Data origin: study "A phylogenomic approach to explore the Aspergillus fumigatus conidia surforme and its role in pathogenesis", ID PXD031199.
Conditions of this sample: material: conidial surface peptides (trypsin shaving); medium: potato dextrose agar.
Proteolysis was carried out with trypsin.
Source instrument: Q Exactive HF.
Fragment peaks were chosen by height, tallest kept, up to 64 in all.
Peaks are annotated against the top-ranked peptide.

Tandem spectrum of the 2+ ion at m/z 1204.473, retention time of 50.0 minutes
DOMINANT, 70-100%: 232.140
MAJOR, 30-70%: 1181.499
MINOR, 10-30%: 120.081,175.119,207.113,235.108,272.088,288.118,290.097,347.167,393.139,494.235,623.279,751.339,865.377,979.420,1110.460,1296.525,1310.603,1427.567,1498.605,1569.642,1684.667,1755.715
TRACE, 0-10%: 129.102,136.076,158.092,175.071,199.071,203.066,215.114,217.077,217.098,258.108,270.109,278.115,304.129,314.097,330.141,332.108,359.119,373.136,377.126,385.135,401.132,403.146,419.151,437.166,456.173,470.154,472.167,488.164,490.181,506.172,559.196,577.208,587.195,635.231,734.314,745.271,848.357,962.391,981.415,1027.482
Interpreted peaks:
Imm-F	120.081
y1-17	158.092
internal SS	175.071
y1	175.119
internal SD	203.066
a2	207.113
y2-17	215.114
b2-18	217.098
y2	232.140
b2	235.108
internal QE	258.108
internal SEA-18	270.109
internal SSD-18	272.088
internal SEA	288.118
internal SSD	290.097
b3-18	304.129
internal DSE-18	314.097
y3-17	330.141
internal DSE	332.108
y3	347.167
internal DSEA	403.146
b4-18	419.151
b4	437.166
y4	494.235
y5	623.279
b6-18	635.231
y6-17	734.314
y6	751.339
y7-17	848.357
y7	865.377
y8-17	962.391
y8	979.420
y9	1110.460
y10	1181.499
y11	1296.525
y12	1427.567
y13	1498.605
y14	1569.642
y15	1684.667
y16	1755.715
Peptide matches:
1) FSSDSEADAAMDAMNNQEFDGR [99%]
Modified residues: none; Matched intensity: 78%; Cleavages seen: 18 of 21; Source protein: Glycine-rich RNA-binding protein 4, mitochondrial (ALT_1898, A0AAN5YM30); Protein positions: 50-71; Residues the ladder does not order: F1-S2, S3-D4, S5-E6